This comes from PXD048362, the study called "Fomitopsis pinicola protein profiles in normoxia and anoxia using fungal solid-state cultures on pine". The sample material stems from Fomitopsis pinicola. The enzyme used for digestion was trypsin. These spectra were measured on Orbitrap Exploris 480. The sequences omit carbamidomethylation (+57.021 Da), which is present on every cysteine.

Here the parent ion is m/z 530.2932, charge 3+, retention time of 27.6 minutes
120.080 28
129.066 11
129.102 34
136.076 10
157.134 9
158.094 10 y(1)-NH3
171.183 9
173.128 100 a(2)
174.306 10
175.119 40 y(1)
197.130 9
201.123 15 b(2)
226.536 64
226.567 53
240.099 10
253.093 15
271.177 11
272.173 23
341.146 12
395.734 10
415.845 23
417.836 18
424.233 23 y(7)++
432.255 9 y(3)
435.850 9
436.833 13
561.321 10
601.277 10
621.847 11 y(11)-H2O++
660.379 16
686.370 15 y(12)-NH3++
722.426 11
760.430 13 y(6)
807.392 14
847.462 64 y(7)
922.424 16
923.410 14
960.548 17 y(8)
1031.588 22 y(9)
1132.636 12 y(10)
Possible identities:
1. SLQQTAISTNIKER (0.99)
Modified residues: none
Chemical formula: C66H117N21O24
Theoretical neutral mass: 1587.8580 Da
Precursor error: -0.2 ppm
Bond coverage: 8 of 13
Order taken from the database: S1-L2, T9-I11, K12-E13